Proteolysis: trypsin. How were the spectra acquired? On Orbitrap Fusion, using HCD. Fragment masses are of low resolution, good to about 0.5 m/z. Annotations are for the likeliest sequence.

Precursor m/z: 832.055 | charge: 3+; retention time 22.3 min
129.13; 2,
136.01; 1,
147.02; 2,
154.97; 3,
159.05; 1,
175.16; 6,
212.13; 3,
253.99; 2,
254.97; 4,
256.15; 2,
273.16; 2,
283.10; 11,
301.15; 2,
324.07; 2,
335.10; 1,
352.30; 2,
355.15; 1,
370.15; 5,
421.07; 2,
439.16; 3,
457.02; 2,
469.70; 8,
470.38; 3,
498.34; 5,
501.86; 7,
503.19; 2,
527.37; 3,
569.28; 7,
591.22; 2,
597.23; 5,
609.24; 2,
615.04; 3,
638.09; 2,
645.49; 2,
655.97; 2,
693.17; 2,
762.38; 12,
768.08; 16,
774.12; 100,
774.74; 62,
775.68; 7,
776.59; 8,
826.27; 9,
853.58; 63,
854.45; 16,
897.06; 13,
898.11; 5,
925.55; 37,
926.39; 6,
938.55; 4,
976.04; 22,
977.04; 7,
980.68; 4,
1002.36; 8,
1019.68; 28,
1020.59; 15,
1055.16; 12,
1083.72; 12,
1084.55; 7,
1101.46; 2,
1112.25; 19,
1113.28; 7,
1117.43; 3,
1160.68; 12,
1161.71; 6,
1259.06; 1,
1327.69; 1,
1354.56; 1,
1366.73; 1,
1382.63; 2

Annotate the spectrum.
ion	m/z
a4	301.15
b6-H2O	439.16
b6	457.02
y9²⁺	469.70
y4	498.34
y5	569.28
y12²⁺	655.97
y25³⁺	774.12
y15²⁺	776.59
precursor-H2O³⁺	826.27
y17²⁺	853.58
y18²⁺	897.06
y19²⁺	925.55
y9	938.55
y20²⁺	976.04
y21²⁺	1019.68
y22²⁺	1055.16
y23²⁺	1083.72
y24²⁺	1112.25
b26²⁺ or y25²⁺	1160.68

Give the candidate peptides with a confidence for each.
1) SSPGGASTGSPGPGSQEDVGGRAPPER (prob. 0.99)

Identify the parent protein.
Microtubule cross-linking factor 1 (Mtcl1, Q3UHU5), residues 276 to 302.

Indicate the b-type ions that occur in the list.
b6.

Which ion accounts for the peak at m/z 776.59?
m/z 776.59 is identified as y15²⁺, representing the last 15 residues (PGSQEDVGGRAPPER), charge 2+.

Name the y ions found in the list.
y4, y5, y9, y12, y15, y17, y18, y19, y20, y21, y22, y23, y24 and y25.